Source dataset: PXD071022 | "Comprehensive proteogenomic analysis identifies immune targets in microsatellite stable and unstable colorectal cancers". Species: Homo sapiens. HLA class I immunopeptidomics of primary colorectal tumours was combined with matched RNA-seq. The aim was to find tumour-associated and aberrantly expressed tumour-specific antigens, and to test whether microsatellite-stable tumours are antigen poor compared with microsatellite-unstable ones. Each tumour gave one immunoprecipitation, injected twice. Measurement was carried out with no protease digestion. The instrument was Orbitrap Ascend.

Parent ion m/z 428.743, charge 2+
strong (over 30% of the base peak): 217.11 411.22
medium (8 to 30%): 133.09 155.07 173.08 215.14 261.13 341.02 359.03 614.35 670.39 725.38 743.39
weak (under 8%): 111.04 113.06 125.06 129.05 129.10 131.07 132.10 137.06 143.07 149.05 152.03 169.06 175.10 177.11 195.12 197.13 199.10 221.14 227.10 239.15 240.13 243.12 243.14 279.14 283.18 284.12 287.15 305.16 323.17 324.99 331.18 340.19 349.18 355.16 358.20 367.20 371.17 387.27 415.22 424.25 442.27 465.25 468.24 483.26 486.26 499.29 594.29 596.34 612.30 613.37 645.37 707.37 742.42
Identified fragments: 132.10 [y1+] | 215.14 [a2+] | 243.14 [b2+] | 340.19 [y3-H2O+] | 358.20 [y3+] | 415.22 [y4+] | 424.25 [b4-H2O+] | 442.27 [b4+] | 468.24 [y5-H2O+] | 486.26 [y5+] | 499.29 [b5+] | 596.34 [b6+] | 614.35 [y6+] | 707.37 [b7-H2O+] | 725.38 [b7+] | 743.39 [y7+]
Rank 1: LEKAGPEL (very high, 99%)
Modified residues: none
Monoisotopic mass: 855.4702 Da
Matched intensity: 17%
Bonds covered: 7 of 7
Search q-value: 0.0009
Organism: Homo sapiens
Measured neutral mass: 855.471 Da